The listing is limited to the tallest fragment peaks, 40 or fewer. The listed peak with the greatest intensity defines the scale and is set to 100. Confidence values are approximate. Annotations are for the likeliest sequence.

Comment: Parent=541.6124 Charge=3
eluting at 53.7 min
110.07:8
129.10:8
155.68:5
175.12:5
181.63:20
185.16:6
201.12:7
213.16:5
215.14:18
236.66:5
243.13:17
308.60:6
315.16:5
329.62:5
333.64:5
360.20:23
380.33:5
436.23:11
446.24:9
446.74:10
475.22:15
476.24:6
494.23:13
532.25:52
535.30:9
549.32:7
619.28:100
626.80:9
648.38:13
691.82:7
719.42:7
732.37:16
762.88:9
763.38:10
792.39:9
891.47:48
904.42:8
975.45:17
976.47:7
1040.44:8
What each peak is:
175.12: y1
360.20: y3
475.22: y4
532.25: y5
619.28: y6
732.37: y7
904.42: y9
975.45: y10
535.30: b5
648.38: b6
719.42: b7
891.47: b9
446.24: b9(2+)
129.10: a2
201.12: internal IS
436.23: internal GLQH
110.07: imm. H
446.74: b9(2+)+i
Candidates:
#1 VGLQHLAGDISGDNAR [0.99]
Modifications: none
Mass error: -1.1 ppm
Matched intensity: 66%
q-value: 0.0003

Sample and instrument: Biological source: Arabidopsis thaliana. Sample conditions: genotype: DCS2 overexpression (YFP tag); treatment: immunoprecipitation bait DCS2 (YFP tag). Proteolysis: trypsin. Instrument used: Orbitrap Fusion. Fragmentation used: HCD.